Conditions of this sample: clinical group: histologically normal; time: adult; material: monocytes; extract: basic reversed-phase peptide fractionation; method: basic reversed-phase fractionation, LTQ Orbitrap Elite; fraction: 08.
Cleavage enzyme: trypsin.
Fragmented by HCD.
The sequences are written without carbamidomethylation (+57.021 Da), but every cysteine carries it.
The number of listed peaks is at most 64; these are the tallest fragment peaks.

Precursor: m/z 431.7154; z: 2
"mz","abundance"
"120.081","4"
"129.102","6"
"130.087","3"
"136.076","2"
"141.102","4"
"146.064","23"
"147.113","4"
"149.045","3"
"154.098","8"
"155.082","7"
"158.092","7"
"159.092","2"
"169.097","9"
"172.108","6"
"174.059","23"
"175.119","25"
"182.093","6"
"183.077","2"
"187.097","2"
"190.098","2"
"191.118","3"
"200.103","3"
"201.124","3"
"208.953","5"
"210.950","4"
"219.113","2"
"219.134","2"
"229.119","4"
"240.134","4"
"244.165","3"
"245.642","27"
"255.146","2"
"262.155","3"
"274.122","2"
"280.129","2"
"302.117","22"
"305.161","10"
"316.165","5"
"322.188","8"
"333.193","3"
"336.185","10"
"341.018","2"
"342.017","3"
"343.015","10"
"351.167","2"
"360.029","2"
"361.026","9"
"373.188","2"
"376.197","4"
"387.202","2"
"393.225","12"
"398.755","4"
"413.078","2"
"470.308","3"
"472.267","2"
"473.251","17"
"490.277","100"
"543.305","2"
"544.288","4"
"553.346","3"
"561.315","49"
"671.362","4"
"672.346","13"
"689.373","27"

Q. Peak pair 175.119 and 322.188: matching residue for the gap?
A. It works out to 147.069, which fits phenylalanine (F) (residue mass 147.068).

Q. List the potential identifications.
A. [Acetyl]-MQAPAFR, 0.99

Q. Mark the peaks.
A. y1 175.119, y2 322.188, y3 393.225, y4 490.277, y4(2+) 245.642, y5 561.315, y6 689.373, b1 174.059, b2 302.117, y1-17 158.092, y2-17 305.161, y3-17 376.197, y4-18 472.267, y4-17 473.251, y5-17 544.288, y6-17 672.346, a1 146.064, a2 274.122, int(AP-28) 141.102, int(AP) 169.097, int(QA-28) 172.108, int(AF-28) 191.118, int(QA) 200.103, int(AF) 219.113, int(APA) 240.134, int(PAF) 316.165, int(APAF) 387.202, immonium F 120.081